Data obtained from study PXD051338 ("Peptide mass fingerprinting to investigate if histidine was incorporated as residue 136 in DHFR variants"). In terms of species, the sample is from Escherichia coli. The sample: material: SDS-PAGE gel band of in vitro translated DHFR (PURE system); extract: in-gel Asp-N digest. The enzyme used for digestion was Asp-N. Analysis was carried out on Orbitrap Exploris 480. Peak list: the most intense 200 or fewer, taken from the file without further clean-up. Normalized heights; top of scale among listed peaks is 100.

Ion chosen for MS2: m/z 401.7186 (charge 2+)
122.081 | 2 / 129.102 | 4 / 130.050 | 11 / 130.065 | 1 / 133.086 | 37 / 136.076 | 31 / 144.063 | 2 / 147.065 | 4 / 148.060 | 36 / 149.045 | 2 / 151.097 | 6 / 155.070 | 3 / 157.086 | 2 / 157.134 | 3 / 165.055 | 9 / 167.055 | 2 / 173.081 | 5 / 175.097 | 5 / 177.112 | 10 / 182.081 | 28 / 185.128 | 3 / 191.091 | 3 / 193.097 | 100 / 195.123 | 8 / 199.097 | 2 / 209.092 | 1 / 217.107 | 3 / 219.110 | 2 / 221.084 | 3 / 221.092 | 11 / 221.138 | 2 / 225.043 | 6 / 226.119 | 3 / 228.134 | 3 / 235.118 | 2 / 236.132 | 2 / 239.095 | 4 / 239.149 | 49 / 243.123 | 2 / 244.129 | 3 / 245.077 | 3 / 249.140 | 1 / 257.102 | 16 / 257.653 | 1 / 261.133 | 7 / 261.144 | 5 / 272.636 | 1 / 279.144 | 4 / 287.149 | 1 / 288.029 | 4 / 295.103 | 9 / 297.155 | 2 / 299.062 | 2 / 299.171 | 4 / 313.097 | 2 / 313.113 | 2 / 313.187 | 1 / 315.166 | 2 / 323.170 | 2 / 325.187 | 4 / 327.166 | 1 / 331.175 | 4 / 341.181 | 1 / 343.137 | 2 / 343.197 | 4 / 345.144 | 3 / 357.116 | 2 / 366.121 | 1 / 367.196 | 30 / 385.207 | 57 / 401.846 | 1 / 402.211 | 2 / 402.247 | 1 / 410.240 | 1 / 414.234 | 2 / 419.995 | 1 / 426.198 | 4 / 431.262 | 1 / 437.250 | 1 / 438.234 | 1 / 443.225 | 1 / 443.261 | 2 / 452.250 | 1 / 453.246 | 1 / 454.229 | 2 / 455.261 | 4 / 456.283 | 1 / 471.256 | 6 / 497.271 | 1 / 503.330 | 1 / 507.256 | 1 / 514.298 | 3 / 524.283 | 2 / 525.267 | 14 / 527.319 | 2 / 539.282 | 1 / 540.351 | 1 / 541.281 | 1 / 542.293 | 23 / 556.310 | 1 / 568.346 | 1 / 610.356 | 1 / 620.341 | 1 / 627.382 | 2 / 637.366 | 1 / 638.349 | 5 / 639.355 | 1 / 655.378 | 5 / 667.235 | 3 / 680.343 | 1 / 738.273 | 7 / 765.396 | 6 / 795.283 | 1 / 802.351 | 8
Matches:
#1 DKVQALE - 99%
Molecular formula: C34H59N9O13
Monoisotopic mass: 801.4232 Da
Error: -0.7 ppm
Backbone bonds with an ion: 5 of 6
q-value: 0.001
Protein: Keratin, type I cytoskeletal 9 (KRT9, P35527)
Measured neutral mass: 801.423 Da
Specificity: one end was not made by the enzyme
Order not shown by the fragments: D1-K2
Interpreted peaks:
y1-H2O	130.050
y1	148.060
b2-H2O	226.119
b4^2	236.132
b2	244.129
y2	261.144
b3-H2O	325.187
b3	343.197
a4	443.261
b4-H2O	453.246
b4-NH3	454.229
b4	471.256
a5	514.298
b5-H2O	524.283
b5-NH3	525.267
b5	542.293
a6	627.382
b6-H2O	637.366
b6-NH3	638.349
b6-NH3 M+1	639.355
b6	655.378